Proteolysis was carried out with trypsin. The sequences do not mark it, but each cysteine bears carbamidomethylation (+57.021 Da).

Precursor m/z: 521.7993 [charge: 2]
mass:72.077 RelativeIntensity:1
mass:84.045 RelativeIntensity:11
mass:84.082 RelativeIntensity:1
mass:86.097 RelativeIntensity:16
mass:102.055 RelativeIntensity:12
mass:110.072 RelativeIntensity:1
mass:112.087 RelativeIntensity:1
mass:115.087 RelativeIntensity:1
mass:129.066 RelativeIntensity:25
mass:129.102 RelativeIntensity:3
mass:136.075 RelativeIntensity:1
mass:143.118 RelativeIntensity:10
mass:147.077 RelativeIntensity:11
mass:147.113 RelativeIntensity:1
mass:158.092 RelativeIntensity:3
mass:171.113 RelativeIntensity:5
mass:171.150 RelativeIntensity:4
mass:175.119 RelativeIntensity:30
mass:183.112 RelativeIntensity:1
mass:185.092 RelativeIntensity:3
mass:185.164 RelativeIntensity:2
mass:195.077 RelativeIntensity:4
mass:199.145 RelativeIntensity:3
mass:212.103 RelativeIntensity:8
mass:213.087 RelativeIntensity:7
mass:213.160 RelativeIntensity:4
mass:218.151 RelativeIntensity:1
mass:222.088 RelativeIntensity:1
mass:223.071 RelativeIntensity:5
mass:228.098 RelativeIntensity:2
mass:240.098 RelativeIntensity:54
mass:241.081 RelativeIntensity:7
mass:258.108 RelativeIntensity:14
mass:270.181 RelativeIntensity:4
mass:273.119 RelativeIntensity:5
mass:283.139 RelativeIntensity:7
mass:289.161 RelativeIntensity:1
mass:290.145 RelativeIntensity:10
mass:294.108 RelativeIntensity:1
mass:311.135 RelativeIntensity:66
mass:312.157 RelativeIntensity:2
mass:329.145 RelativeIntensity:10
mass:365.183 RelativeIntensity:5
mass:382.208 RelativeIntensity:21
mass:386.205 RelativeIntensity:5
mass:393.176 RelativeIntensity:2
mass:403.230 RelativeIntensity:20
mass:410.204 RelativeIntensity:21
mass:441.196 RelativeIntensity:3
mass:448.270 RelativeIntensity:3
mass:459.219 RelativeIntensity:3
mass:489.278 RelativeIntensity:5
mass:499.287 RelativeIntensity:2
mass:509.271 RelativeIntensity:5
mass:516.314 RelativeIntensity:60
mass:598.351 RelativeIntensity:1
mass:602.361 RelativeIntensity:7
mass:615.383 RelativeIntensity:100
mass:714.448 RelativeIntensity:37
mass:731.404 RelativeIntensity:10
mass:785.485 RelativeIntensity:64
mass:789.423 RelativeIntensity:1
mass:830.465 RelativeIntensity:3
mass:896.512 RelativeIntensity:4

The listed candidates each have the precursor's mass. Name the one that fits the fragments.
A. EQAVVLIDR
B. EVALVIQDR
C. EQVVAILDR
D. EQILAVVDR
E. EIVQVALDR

Answer: A

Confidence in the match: firm, 99%
Labelled peaks: y5 = 615.383, b3-H2O = 311.135, y7 = 785.485, y4 = 516.314, b2-H2O = 240.098, y6 = 714.448, y1 = 175.119, b4-H2O = 410.204, y3 = 403.230, immonium L/I = 86.097, b2 = 258.108, a1 = 102.055, immonium E-H2O = 84.045, internal-AV-CO = 143.118, b3 = 329.145, y2 = 290.145, b2-NH3 = 241.081, internal-AV = 171.113, b5-H2O = 509.271, y3-NH3 = 386.205, y2-NH3 = 273.119, internal-AVV = 270.181, y8-NH3 = 896.512, internal-VL = 213.160, internal-VV-CO = 171.150, y1-NH3 = 158.092, y8-H2O^2 = 448.270, internal-VV = 199.145, internal-VL-CO = 185.164, y4-NH3 = 499.287, y5-NH3 = 598.351, immonium R-NH3 = 112.087